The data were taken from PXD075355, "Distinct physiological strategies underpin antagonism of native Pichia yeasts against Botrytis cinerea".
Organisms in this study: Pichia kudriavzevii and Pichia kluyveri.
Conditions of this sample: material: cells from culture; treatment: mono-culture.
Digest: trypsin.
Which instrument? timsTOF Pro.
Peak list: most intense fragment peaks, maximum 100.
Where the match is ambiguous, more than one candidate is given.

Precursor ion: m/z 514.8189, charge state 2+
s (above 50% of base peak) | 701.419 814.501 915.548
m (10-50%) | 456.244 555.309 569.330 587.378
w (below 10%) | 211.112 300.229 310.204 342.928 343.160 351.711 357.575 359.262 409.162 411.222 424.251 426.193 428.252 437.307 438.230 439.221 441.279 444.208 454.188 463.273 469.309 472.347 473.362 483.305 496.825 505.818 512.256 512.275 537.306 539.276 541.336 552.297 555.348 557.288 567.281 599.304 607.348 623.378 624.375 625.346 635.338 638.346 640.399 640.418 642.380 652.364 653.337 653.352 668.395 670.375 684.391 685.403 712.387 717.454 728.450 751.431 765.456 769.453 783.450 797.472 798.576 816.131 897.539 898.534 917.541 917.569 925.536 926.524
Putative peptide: LTINDLLVK
Match probability: 0.99
Other contenders: none
Modifications: none
Formula: C47H85N11O14
Precursor error: -4.4 ppm
Observed mass: 1027.623 Da
Stretches of unproven order: V8-K9
Peak labels: 359.26 [y3], 472.35 [y4], 587.38 [y5], 701.42 [y6], 814.50 [y7], 915.55 [y8], 557.29 [b5], 670.38 [b6], 783.45 [b7], 684.39 [y6-17], 797.47 [y7-17], 897.54 [y8-18], 898.53 [y8-17], 424.25 [b4-18], 539.28 [b5-18], 652.36 [b6-18], 653.35 [b6-17], 765.46 [b7-18], 300.23 [a3], 642.38 [a6], 505.82 [precursor-18(2+)], 343.16 [int IND], 444.21 [int TIND], 456.24 [int INDL]